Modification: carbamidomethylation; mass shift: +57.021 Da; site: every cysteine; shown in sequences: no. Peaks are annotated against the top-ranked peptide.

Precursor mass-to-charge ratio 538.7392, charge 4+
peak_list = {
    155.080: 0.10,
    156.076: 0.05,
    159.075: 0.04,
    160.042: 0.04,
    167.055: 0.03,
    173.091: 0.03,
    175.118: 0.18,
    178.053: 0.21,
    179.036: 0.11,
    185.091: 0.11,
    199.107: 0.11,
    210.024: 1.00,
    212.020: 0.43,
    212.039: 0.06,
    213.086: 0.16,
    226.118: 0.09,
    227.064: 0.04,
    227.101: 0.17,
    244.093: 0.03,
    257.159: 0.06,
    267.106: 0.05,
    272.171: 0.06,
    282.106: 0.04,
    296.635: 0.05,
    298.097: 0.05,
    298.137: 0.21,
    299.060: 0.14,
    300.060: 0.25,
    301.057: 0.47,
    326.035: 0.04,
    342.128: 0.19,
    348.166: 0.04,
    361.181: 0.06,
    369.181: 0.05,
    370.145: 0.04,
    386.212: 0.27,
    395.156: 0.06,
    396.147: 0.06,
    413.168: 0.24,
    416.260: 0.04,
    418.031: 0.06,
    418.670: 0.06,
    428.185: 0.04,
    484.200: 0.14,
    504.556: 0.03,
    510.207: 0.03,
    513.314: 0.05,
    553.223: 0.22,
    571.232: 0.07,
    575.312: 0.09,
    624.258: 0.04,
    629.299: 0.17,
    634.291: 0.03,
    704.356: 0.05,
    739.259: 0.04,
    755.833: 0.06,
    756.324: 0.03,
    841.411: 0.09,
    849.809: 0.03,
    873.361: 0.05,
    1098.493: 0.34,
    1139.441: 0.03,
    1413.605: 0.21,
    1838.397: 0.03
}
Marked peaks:
y6: 575.312
y7: 704.356
y8: 841.411
y10: 1098.493
y14: 1413.605
y15++: 755.833
b2: 213.086
b3: 342.128
b4: 413.168
b5: 484.200
b6: 571.232
y2-H2O: 257.159
b4-H2O: 395.156
b6-H2O: 553.223
b7-H2O: 624.258
a2: 185.091
int(APG): 226.118
int(PEA): 298.137
Top candidate: DPEAASAPGSGNPCHEASAAQK - 99%
Mods: only the fixed ones | Elemental formula: C86H134N28O35S | Calculated monoisotopic mass: 2150.9287 Da | Explained intensity: 33% | Bond coverage: 11 of 21 | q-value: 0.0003 | Cleavage: one end was not made by the enzyme | Residues the ladder does not order: D1-P2, G9-N12, P13-C14, A17-K22

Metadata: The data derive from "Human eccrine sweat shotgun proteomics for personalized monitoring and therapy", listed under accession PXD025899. The sample is from Homo sapiens. Recorded for this sample: material: eccrine sweat; clinical group: healthy. Proteins were proteolysed with trypsin. Acquired on Q Exactive Plus. The peak lists were processed by MaxQuant, which moves fragments of known charge to their 1+ m/z.